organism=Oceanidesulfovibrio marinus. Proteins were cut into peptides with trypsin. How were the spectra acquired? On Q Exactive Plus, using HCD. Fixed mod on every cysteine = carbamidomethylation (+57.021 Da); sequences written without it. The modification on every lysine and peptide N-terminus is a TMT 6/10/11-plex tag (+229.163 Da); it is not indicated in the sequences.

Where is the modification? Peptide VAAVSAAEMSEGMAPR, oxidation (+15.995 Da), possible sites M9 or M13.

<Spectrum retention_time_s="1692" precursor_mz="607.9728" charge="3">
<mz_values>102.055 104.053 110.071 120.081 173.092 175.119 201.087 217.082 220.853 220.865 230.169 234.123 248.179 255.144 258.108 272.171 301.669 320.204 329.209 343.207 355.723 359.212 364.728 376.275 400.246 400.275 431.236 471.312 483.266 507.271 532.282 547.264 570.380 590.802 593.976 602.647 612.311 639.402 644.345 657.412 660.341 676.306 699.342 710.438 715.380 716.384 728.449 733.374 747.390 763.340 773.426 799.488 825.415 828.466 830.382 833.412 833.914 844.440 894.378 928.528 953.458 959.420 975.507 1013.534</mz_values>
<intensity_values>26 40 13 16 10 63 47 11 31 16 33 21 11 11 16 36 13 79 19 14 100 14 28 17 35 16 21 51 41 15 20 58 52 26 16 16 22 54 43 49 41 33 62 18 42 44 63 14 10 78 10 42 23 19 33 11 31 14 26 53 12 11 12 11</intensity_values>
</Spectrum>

With the modification at M13, the peptide reads VAAVSAAEMSEGM(ox)APR. The modification must be on M13, not on M9, to fit y5+ at 547.264 and y7+ at 763.340.

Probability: 0.99
Explained peaks: immonium E 102.055, immonium M 104.053, y1+ 175.119, intact tag 230.169, y2-NH3+ 255.144, y2+ 272.171, y3+ 343.207, b2+ 400.275, b3+ 471.312, y5-CH4SO+ 483.266, y5+ 547.264, b4+ 570.380, y6-CH4SO+ 612.311, b5-H2O+ 639.402, b5+ 657.412, y6+ 676.306, y7-CH4SO+ 699.342, b6-H2O+ 710.438, b6+ 728.449, y7+ 763.340, b7+ 799.488, y8-CH4SO+ 830.382, y8+ 894.378, b8+ 928.528, y9-CH4SO+ 959.420